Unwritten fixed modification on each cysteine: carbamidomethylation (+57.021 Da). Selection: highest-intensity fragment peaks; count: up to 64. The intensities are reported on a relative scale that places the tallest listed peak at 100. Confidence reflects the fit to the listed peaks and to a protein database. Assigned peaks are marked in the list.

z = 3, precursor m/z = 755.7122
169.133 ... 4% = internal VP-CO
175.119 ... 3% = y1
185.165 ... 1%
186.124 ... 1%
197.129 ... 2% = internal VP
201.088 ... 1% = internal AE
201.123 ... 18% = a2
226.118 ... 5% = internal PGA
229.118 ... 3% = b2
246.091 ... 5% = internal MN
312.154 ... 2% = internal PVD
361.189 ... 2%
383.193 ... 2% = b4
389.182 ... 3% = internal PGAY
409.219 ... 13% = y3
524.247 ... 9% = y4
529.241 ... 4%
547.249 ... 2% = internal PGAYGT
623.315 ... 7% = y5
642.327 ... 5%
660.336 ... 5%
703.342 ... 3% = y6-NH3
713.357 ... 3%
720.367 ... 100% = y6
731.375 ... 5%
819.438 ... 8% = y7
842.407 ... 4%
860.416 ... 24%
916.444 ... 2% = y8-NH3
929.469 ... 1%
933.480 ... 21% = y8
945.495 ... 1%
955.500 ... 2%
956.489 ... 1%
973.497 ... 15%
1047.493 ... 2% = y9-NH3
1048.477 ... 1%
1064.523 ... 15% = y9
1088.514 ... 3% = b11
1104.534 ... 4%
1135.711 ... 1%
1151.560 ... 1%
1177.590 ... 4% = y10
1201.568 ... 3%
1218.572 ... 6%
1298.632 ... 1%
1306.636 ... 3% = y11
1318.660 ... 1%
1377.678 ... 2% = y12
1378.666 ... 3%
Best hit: DIPGAYGTLAELMNVPVDAYR - very strong, 99%
Mods: none | Calculated mass: 2264.1147 Da | Precursor error: +0.0 ppm | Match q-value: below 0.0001 | Protein: Structural maintenance of chromosomes protein (SMACR_01999, A0A8S8ZS30)

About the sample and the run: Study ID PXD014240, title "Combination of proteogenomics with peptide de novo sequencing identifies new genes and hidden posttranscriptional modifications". The sample was sourced from Sordaria macrospora. Sample conditions: strain: R19027 (wild type); genotype: wild type; genome: PRJNA391581; material: mycelium; time: 7 days; medium: BMM liquid medium; method: trypsin digestion, pH 8. Protease used: trypsin.